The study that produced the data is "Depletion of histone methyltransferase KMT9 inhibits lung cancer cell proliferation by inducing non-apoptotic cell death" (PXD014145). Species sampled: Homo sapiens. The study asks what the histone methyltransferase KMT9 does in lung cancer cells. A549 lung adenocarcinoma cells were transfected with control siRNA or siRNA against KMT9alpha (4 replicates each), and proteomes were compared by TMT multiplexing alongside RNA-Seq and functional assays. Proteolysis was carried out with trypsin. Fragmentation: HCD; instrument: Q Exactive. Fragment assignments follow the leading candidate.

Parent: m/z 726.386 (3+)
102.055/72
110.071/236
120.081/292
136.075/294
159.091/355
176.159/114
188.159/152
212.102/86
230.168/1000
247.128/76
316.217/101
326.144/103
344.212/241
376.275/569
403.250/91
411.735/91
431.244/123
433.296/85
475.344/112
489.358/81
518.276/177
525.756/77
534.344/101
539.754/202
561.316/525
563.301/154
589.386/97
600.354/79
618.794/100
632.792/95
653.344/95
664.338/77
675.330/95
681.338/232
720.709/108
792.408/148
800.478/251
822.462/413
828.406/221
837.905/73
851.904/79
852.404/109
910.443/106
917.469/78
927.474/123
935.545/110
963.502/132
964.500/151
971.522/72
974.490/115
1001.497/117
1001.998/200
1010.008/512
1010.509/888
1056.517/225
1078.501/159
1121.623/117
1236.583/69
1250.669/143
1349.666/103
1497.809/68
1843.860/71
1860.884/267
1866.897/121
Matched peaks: no ion series assigned
Best candidate: no peptide assigned
Neutral mass: 2176.136 Da